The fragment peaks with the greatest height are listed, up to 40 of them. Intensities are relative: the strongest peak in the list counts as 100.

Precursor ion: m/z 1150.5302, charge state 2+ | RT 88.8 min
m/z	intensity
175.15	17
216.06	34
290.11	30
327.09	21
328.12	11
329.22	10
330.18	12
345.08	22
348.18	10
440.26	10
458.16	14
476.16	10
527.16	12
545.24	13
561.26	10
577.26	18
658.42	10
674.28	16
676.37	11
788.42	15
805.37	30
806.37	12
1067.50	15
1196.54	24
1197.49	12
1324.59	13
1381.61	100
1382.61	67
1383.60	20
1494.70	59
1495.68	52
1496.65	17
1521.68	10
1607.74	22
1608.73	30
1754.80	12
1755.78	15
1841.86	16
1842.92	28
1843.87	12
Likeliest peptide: NTEISFILGQ(+0.98)EFDEVTADDR - unlikely; NTEISFILGQEFDEVTADDR isolated at M+1 - unlikely
Deamidation and a 13C precursor both add about 1 Da.
Neutral mass: 2299.046 Da
Assignments, taking the likeliest candidate:
175.15 y1
290.11 y2
476.16 y4
577.26 y5
676.37 y6
1067.50 y9
1196.54 y10
1382.61 y12
1608.73 y14
1755.78 y15
1842.92 y16
216.06 b2
345.08 b3
545.24 b5
327.09 b3-H2O
440.26 b4-H2O
527.16 b5-H2O
674.28 b6-H2O
1607.74 b14-NH3
458.16 b4 or y4-H2O
788.42 b7-NH3 or y7-NH3
805.37 y7 or b7
1495.68 y13 or b13
1197.49 y10 M+1
1383.60 y12 M+1
1843.87 y16 M+1

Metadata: Sample source (organism): Homo sapiens. The sample: material: skeletal muscle biopsy; clinical group: healthy (no neuromuscular disorder); extract: whole tissue protein lysate, tryptic digest. Protease for the digest: trypsin. The spectra come from Orbitrap Fusion Lumos, and fragmentation was by HCD. MS2 resolution: low (0.5 m/z tolerance).